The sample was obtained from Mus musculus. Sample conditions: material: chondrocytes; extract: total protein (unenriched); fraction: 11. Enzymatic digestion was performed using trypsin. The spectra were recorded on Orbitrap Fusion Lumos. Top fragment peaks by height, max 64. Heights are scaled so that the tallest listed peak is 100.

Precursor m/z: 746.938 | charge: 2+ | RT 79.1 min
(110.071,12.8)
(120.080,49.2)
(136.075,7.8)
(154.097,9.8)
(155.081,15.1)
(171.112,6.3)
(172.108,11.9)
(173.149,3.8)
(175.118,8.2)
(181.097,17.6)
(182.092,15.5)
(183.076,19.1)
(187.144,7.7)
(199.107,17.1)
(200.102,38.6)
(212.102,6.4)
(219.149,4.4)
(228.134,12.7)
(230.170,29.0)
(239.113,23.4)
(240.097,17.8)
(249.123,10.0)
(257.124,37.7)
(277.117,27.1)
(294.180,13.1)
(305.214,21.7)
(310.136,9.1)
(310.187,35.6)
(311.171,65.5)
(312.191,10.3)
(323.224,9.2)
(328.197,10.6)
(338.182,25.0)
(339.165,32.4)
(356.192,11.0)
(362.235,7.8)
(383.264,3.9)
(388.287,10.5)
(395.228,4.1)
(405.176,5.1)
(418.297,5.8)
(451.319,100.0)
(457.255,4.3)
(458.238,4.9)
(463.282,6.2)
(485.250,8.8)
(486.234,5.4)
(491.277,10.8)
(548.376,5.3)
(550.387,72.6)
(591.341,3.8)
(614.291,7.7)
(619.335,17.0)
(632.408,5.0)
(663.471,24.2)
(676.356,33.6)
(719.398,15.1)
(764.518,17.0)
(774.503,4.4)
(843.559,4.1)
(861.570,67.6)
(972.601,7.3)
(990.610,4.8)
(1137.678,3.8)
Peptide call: QAGVFEPTIVK(tmtpro) (0.99)
Modifications: a TMTpro tag on K11; Chemical formula: C63[13C]7H114N14[15N]2O19; Bonds covered: 9 of 10; Neutral mass: 1491.861 Da; Order not fixed by the main ion series: Q1-A2
Matched peaks: 120.08 (Imm-F) | 171.11 (int PT-28) | 172.11 (a2) | 181.10 (int PT-18) | 182.09 (b2-18) | 183.08 (b2-17) | 199.11 (int PT) | 200.10 (b2) | 228.13 (int AGV) | 239.11 (b3-18) | 240.10 (b3-17) | 249.12 (int FE-28) | 257.12 (b3) | 277.12 (int FE) | 294.18 (int PTI-18) | 305.21 (cleaved tag) | 312.19 (int PTI) | 328.20 (a4) | 338.18 (b4-18) | 339.17 (b4-17) | 356.19 (b4) | 451.32 (y1) | 485.25 (b5-18) | 486.23 (b5-17) | 550.39 (y2) | 614.29 (b6-18) | 663.47 (y3) | 764.52 (y4) | 843.56 (y5-18) | 861.57 (y5) | 972.60 (y6-18) | 990.61 (y6) | 1137.68 (y7)